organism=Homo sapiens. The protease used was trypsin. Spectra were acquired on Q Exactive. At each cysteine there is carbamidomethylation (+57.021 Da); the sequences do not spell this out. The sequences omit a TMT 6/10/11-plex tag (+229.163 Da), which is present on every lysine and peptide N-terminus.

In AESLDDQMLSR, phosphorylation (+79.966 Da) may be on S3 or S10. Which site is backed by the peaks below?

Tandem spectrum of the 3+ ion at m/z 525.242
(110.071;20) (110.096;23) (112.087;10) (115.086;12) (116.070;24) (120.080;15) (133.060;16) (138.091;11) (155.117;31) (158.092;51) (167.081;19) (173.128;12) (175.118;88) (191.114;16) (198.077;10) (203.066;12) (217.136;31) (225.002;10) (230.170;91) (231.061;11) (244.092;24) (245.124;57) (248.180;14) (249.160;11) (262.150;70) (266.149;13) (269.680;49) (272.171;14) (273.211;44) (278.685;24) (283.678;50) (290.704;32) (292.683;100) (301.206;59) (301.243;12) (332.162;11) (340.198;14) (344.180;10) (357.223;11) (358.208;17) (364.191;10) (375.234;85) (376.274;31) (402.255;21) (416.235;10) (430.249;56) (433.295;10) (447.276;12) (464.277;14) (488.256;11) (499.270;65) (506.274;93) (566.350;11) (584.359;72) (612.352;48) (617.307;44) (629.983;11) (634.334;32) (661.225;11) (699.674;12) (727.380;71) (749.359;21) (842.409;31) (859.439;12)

The modification is assigned to S3: AES[+79.9663]LDDQMLSR. There is a fit between y2 at 262.150, y3 at 375.234 and y4 at 506.274 and S3, and none between y2 at 262.150, y3 at 375.234 and y4 at 506.274 and S10.

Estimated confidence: 99%
Peak annotations: y4 = 506.27, cleaved tag = 230.17, y1 = 175.12, y3 = 375.23, b5-98 = 727.38, y2 = 262.15, b3-98 = 499.27, b1 = 301.21, y2-17 = 245.12, b2 = 430.25, y1-17 = 158.09, b4-98 = 612.35, y5-17 = 617.31, a1 = 273.21, y5 = 634.33, b6-98 = 842.41, int. DQ = 244.09, a2 = 402.26, y6 = 749.36, y3-17 = 358.21, int. DD-28 = 203.07, int. DD = 231.06, int. MLS = 332.16, y3-18 = 357.22, immonium R-17 = 112.09